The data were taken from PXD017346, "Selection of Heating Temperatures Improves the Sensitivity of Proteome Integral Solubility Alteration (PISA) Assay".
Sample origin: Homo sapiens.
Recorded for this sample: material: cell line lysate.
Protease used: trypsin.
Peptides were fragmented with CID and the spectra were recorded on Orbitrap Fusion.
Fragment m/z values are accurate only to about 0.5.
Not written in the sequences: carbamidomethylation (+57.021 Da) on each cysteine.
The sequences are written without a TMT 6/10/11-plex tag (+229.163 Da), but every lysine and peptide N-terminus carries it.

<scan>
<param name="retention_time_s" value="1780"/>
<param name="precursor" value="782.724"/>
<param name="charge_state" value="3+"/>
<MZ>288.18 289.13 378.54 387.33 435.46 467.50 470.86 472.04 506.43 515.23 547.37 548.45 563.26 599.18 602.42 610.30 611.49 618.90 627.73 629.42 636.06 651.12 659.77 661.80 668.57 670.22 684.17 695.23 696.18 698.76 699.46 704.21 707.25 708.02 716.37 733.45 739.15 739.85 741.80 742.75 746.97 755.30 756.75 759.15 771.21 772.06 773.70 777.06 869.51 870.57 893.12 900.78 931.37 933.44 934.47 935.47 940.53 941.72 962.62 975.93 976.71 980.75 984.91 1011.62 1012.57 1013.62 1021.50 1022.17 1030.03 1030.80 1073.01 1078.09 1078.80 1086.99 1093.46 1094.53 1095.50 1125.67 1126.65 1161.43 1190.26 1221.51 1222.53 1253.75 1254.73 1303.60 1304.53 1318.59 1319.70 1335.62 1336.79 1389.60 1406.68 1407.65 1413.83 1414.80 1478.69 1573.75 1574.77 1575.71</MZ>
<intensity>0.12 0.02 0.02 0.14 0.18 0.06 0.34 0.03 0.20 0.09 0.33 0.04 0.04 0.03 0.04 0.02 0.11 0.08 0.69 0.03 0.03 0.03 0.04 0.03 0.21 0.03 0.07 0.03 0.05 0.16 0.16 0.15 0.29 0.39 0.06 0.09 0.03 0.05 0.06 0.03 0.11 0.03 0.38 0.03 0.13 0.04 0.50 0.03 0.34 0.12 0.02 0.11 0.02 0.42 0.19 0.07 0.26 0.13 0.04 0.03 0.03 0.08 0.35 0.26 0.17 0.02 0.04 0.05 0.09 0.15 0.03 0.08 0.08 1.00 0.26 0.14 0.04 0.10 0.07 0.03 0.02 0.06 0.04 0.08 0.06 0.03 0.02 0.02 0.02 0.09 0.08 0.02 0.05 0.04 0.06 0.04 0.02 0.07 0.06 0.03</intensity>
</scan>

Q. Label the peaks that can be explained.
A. y2 (288.18), y3 (387.33), b6²⁺ (435.46), b7²⁺ (470.86), b8²⁺ (506.43), b3 (515.23), y4 (547.37), y4 isotope (548.45), y9²⁺ (611.49), b10²⁺ (627.73), y10²⁺ (668.57), y11²⁺ (704.21), b11²⁺ (707.25), b6 (869.51), b6 isotope (870.57), b14²⁺ (900.78), y7 (933.44), y7 isotope (934.47), b7 (940.53), b7 isotope (941.72), b8 (1011.62), b8 isotope (1012.57), b16²⁺ (1030.03), y17²⁺ (1030.80), b17²⁺ (1086.99), y8 (1093.46), y8 isotope (1094.53), b9 (1125.67), b9 isotope (1126.65), y9 (1221.51), y9 isotope (1222.53), b10 (1253.75), b10 isotope (1254.73), y10-NH3 (1318.59), y10-NH3 isotope (1319.70), y10 (1335.62), y10 isotope (1336.79), y11-NH3 (1389.60), y11 (1406.68), y11 isotope (1407.65), b11 (1413.83), b11 isotope (1414.80), b12 (1573.75), b12 isotope (1574.77)

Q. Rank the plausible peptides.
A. GEVLQIAANQCCPECVLR
Probability correct: 99%

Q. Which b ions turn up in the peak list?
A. b3, b6, b7, b8, b9, b10, b11, b12, b14, b16 and b17.

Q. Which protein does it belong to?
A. Extracellular matrix organizing protein FRAS1 (FRAS1, Q86XX4), residues 73 to 90.

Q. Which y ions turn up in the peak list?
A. y2, y3, y4, y7, y8, y9, y10, y11 and y17.